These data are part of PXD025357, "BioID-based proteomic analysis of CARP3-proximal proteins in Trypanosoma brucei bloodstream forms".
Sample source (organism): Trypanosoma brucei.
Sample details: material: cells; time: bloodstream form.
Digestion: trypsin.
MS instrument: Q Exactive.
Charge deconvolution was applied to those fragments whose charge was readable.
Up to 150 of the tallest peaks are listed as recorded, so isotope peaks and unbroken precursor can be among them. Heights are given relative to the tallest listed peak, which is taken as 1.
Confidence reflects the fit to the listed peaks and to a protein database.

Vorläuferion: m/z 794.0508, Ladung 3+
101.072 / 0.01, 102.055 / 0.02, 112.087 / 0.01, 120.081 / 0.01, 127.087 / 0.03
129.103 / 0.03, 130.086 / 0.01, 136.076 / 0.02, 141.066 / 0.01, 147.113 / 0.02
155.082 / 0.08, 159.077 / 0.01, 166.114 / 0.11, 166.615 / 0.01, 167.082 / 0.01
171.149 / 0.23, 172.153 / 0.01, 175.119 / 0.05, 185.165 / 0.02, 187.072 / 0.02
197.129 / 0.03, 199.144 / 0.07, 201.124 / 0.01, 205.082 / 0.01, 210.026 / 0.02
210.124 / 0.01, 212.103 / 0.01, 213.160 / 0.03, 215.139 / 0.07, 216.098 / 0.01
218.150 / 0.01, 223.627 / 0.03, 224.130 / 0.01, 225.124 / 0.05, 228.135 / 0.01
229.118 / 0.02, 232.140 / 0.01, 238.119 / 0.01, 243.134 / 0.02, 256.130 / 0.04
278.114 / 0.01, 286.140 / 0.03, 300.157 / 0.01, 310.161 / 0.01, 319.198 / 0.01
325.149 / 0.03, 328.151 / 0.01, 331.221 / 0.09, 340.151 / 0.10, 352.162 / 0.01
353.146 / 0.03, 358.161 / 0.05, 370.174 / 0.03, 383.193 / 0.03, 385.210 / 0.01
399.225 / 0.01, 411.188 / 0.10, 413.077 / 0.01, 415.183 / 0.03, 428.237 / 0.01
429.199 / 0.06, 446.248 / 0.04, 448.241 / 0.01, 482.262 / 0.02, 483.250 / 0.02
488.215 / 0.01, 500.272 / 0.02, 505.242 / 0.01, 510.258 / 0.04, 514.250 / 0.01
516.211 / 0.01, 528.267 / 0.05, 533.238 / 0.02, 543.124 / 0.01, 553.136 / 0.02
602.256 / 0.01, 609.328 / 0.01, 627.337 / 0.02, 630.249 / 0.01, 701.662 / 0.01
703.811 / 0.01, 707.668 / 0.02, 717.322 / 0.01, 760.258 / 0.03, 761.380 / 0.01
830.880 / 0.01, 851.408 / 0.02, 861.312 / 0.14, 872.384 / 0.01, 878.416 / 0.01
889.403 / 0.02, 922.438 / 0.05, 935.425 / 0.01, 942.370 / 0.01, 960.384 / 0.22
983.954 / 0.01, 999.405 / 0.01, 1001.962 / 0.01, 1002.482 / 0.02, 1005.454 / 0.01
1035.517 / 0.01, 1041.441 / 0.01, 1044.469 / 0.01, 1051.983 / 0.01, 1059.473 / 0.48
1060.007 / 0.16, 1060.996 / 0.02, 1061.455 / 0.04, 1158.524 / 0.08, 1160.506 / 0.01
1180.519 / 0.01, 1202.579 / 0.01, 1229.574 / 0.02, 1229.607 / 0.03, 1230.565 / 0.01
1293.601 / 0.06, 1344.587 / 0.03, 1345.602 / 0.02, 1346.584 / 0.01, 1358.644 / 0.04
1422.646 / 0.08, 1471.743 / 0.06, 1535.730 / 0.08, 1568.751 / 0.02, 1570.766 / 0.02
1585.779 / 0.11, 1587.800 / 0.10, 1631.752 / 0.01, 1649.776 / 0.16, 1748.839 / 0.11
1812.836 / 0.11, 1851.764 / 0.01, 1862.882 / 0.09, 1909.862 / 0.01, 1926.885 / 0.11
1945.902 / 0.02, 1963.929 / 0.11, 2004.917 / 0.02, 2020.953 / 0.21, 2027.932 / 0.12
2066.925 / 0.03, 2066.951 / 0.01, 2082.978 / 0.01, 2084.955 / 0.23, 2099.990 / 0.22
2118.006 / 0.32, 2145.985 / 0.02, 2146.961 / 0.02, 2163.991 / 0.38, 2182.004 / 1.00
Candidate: VVPGTNYNLEIQC[Propionamide]GM[Oxidation]IDDRR (more likely than not, 65%); or something unlisted (less likely, 35%)
Precursor neutral mass: 2379.131 Da
Fragment ions:
ion	m/z
immonium Q	101.072
immonium E	102.055
immonium R-NH3	112.087
internal PG-CO	127.087
immonium Y	136.076
internal GT-H2O	141.066
internal PG	155.082
internal GT	159.077
y2^2	166.114
y2^2 M+1	166.615
a2	171.149
a2 M+1	172.153
y1	175.119
internal VP	197.129
b2	199.144
internal ID-CO	201.124
internal LE-CO	215.139
internal TN	216.098
y3^2	223.627
y3^2 M+1	224.130
internal LE-H2O	225.124
internal NL	228.135
internal ID	229.118
internal PGT-H2O	238.119
internal LE	243.134
internal PGT	256.130
internal NY	278.114
y2	331.221
internal PGTN	370.174
y3-H2O	428.237
y3	446.248
internal NYNL	505.242
internal PGTNY	533.238
y7	878.416
y9	1180.519
y10-CH4SO	1229.607
y10	1293.601
y11-CH4SO	1358.644
y11	1422.646
y12-CH4SO	1471.743
y12	1535.730
y13-CH4SO	1585.779
y13-H2O	1631.752
y13	1649.776
y14-CH4SO	1748.839
y14	1812.836
y15-CH4SO	1862.882
y15-NH3	1909.862
y15	1926.885
y16-CH4SO	1963.929
y17-CH4SO	2020.953
y16	2027.932
y17-H2O	2066.925
y17	2084.955
y18-CH4SO	2118.006
y18-H2O	2163.991
y18	2182.004